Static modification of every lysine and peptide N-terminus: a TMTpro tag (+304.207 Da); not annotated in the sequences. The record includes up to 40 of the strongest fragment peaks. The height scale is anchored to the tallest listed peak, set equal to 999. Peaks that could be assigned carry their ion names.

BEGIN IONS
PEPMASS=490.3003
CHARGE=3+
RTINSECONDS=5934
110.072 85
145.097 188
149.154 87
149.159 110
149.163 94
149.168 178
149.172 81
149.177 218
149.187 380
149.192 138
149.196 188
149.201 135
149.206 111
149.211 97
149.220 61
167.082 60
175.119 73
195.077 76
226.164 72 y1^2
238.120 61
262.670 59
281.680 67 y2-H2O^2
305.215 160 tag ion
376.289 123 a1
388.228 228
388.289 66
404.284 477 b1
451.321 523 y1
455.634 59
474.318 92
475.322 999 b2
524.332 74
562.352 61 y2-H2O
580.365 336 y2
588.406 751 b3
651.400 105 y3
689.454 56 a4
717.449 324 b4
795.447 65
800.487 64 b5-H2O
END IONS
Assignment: VALETAEK
Assignment confidence: almost certain
PTMs: only the fixed ones; Formula: C53[13C]14H115N11[15N]4O20; Precursor error: -0.2 ppm; Intensity explained: 57%; Observed mass: 1467.879 Da; Order taken from the database: none

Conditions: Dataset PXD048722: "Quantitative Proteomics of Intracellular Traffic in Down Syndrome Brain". The sample material stems from Mus musculus. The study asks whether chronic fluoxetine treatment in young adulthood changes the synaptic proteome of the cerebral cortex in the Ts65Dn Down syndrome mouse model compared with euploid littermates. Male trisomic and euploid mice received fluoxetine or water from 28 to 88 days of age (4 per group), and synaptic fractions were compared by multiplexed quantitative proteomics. Sample details: strain: Ts65Dn x B6C3F1 offspring; material: cerebral cortex synaptic fraction; extract: Triton-insoluble synaptic fraction. Proteins were proteolysed with trypsin. Instrument: Orbitrap Fusion.